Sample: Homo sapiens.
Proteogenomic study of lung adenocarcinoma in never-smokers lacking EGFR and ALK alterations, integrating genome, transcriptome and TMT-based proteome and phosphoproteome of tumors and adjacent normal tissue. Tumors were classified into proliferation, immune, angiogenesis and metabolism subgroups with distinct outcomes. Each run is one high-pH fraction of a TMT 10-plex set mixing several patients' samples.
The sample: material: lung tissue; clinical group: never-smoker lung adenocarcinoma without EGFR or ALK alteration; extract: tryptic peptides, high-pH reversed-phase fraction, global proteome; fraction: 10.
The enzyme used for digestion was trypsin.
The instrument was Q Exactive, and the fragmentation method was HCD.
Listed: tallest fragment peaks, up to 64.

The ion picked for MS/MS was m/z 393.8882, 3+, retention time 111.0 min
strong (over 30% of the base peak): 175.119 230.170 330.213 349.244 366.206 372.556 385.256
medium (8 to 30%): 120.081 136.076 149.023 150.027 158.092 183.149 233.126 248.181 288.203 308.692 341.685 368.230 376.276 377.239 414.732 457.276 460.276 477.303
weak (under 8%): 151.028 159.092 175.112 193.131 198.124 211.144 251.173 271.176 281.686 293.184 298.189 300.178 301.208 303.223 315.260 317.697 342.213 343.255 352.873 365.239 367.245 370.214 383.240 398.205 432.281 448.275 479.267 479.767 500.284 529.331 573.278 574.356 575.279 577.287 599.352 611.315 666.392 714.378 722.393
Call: (tmt)-FM(ox)RDPIR
ID confidence: 99%
Calculated monoisotopic mass: 1178.6433 Da
Bonds covered: 5 of 6
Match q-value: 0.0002
Precursor neutral mass: 1178.643 Da
Order not shown by the fragments: M2-R3
Peaks accounted for:
immonium F 120.081
y(1)-17 158.092
y(1) 175.119
y(3)^2 193.131
tag ion 230.170
y(2)-17 271.176
y(2) 288.203
a(1) 349.244
y(3)-18 367.245
y(3)-17 368.230
precursor-64^3 372.556
b(1) 377.239
y(3) 385.256
b(4)^2 398.205
b(2)-64 460.276
y(4) 500.284